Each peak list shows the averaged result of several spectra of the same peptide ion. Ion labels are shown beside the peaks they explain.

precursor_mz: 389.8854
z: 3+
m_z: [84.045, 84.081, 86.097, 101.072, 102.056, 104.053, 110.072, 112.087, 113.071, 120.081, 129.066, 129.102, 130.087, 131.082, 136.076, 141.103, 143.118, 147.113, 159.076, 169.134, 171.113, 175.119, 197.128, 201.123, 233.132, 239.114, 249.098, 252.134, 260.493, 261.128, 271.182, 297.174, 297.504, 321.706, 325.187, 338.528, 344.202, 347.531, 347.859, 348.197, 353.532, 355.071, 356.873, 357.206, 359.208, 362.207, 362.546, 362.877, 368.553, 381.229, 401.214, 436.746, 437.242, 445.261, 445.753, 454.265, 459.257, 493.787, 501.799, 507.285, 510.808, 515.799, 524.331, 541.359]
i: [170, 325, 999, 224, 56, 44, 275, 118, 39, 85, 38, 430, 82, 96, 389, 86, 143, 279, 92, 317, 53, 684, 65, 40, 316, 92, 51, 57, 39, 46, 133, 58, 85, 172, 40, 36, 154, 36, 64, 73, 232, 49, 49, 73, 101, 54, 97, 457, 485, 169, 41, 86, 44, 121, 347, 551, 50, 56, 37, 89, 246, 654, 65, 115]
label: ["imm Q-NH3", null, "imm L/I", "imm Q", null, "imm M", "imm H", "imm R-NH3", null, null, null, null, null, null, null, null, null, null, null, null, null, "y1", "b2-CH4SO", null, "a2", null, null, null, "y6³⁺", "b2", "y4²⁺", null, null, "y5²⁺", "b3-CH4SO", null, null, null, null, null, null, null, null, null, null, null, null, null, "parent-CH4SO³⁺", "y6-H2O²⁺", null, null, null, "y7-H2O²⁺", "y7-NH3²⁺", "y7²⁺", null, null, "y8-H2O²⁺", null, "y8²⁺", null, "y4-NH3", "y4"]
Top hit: M(+15.99)LQHTPIRR, probability 0.99
Chemical formula: C49H86N18O13S
Calculated monoisotopic mass: 1166.6342 Da
Matched intensity: 50%
From protein: 7alpha-hydroxysteroid dehydrogenase (hdhA, P0AET8)
Residues: 209-217
Taxon: Escherichia coli

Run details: This one is from Escherichia coli. Fragmentation mode: HCD.